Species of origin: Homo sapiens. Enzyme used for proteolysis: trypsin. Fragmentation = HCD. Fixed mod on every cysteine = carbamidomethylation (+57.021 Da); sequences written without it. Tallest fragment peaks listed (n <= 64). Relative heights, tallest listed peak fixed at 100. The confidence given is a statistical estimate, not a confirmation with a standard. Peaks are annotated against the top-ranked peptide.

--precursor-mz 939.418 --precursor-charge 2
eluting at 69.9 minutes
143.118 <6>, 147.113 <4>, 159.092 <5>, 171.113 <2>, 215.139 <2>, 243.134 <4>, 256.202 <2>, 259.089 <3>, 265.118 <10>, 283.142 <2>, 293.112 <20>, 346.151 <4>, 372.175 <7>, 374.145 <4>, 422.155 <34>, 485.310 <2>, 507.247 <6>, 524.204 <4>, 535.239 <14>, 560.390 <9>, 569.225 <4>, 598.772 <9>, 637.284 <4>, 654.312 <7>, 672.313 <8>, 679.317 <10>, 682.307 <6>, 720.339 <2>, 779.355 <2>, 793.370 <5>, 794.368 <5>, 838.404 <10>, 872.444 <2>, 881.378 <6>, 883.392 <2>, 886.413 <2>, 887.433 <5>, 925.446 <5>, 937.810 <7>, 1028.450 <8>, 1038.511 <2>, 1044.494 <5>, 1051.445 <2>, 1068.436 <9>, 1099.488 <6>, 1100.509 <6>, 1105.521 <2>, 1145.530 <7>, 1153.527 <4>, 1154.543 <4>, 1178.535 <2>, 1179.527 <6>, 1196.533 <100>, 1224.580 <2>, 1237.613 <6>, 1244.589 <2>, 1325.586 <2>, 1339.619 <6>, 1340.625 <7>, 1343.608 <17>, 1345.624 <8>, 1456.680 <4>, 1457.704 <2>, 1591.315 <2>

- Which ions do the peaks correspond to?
  y1 +K 147.113 | y5 679.317 | y7 +SD 881.378 | y8 +F 1028.450 | y9 +A 1099.488 | y10 +P 1196.533 | y10 2+ 598.772 | y11 +F 1343.608 | y11 2+ 672.313 | y12 +L 1456.680 | y13 2+ +E 793.370 | b2 +YE 293.112 | b3 +E 422.155 | b4 +L 535.239 | b5 +F 682.307 | b6 +P 779.355 | y10-H2O 1178.535 | y11-H2O 1325.586 | y12-NH3 2+ 720.339 | a2 265.118 | a4 507.247 | a5 654.312 | int(EL-CO) 215.139 | int(EL) 243.134 | int(EEL) 372.175

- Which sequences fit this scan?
  YEELFPAFSDSRECK (prob. 99%)

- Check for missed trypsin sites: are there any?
  Missed after R12; count 1.

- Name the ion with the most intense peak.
  Peak at m/z 1196.533, assigned y10: the last 10 residues (PAFSDSRECK), charge 1+.